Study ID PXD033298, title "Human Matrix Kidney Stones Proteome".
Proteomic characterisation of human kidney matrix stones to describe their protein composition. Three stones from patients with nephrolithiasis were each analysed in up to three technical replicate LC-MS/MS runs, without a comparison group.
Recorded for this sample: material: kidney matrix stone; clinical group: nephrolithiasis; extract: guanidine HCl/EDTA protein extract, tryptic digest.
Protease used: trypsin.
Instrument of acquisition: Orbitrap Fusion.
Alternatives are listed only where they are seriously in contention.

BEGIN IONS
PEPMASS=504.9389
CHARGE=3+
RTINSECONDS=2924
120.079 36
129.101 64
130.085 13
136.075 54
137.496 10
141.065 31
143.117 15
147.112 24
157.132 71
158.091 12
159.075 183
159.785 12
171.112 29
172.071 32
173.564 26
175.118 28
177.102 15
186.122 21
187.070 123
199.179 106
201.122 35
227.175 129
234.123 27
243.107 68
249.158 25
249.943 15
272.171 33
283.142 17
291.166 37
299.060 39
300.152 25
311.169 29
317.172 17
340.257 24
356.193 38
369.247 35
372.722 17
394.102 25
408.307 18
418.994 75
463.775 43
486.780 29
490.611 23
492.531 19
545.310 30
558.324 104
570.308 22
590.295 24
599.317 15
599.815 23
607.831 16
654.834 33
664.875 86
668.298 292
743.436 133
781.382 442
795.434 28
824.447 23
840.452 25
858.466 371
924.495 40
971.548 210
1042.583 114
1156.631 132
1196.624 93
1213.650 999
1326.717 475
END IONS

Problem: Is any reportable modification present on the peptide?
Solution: No, nothing to report.

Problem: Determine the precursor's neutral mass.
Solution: It is 1511.795 Da, since (m/z − 1.00728) × 3 gives that value.

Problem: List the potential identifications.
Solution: DALGNAIDGKGPIGSK
Match probability: 99%
Next best: -

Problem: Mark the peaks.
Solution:
y1-H2O	129.101
y1-NH3	130.085
LG-CO internal	143.117
y1	147.112
a2	159.075
LG internal	171.112
GN internal	172.071
GK internal	186.122
b2	187.070
GNA internal	243.107
y3	291.166
b3	300.152
ALGN internal	356.193
y6	558.324
y12-NH3(2+)	570.308
y8	743.436
y9-H2O	840.452
y9	858.466
y10	971.548
y11	1042.583
y12	1156.631
y13-NH3	1196.624
y13	1213.650
y14	1326.717

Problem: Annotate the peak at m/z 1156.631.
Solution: Identity of m/z 1156.631: y12 - the last 12 residues (NAIDGKGPIGSK), charge 1+.